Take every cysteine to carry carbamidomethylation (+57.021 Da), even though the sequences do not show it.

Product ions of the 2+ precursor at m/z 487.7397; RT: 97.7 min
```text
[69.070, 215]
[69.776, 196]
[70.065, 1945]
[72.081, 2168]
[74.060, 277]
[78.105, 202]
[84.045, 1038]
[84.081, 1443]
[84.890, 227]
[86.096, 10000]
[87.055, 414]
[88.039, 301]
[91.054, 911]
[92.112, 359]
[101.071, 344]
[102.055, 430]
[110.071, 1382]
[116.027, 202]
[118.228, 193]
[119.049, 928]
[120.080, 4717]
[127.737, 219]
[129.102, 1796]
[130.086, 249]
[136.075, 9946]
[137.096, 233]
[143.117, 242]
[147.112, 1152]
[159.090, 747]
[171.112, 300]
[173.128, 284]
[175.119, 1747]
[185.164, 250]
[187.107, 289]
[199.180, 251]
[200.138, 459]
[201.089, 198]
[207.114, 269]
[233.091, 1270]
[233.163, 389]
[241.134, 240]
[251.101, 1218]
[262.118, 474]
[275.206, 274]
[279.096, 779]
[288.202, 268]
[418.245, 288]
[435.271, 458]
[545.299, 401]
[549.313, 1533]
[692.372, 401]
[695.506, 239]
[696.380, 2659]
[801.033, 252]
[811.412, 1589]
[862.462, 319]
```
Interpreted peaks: 175.119 is y1, 288.202 is y2, 435.271 is y3, 549.313 is y4, 696.380 is y5, 811.412 is y6, 279.096 is b2, 418.245 is y3-NH3, 251.101 is a2, 262.118 is FN internal, 86.096 is Imm-L/I, 87.055 is Imm-N, 88.039 is Imm-D, 120.080 is Imm-F, 136.075 is Imm-Y
ID: YDFNFIR
Estimated confidence: 99%
Formula: C47H63N11O12; Monoisotopic mass: 973.4658 Da; Mass error: -0.9 ppm; Matched intensity: 61%; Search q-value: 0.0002; From protein: Phospholipase B-like (MEDL_13783, A0A8S3QVI6); Species: Mytilus edulis; Measured neutral mass: 973.465 Da; Order taken from the database: none

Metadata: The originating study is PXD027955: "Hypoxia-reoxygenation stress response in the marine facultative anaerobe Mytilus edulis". Organism of origin: Mytilus edulis. The sample: material: digestive gland mitochondria; extract: phosphoprotein enrichment; treatment: normoxic control. Digestion was done with trypsin. The instrument used was Q Exactive.